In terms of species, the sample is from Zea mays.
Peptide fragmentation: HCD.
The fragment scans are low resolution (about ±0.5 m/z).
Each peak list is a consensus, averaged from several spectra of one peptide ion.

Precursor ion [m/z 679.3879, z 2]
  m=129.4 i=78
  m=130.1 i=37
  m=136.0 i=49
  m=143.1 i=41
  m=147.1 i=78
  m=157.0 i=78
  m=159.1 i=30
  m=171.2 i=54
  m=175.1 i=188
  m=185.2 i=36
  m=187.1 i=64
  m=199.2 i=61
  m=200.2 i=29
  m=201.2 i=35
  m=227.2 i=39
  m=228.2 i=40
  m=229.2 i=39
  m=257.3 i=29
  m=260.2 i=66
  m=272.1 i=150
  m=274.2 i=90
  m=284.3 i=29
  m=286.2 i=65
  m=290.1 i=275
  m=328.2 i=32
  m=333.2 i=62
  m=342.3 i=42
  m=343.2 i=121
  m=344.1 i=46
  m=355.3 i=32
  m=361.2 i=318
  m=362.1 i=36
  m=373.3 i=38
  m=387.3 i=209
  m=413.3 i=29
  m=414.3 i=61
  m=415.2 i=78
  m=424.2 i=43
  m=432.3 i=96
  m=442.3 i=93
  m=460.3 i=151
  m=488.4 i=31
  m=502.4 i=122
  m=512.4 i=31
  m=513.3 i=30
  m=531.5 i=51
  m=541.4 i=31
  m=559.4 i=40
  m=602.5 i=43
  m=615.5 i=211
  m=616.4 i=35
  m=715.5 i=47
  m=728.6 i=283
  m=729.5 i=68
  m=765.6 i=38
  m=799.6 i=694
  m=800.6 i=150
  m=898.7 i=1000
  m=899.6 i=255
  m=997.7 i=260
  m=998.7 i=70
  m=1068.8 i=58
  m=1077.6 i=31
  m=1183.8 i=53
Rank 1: SSDAVVALIDLVR (99%)
PTMs: none
Elemental formula: C59H104N16O20
Monoisotopic mass: 1356.7613 Da
Intensity explained: 76%
Bond coverage: 9 of 12
Assignments: [(147.1, "a2"), (175.1, "b2 or y1"), (257.3, "y2-NH3"), (272.1, "b3-H2O"), (274.2, "y2"), (290.1, "b3"), (333.2, "a4"), (343.2, "b4-H2O"), (361.2, "b4"), (362.1, "b4 iso1"), (387.3, "y3"), (432.3, "a5"), (442.3, "b5-H2O"), (460.3, "b5"), (502.4, "y4"), (541.4, "b6-H2O"), (559.4, "b6"), (615.5, "y5"), (616.4, "y5 iso1"), (728.6, "y6"), (729.5, "y6 iso1"), (799.6, "y7"), (800.6, "y7 iso1"), (898.7, "y8"), (899.6, "y8 iso1"), (997.7, "y9"), (998.7, "y9 iso1"), (1068.8, "y10")]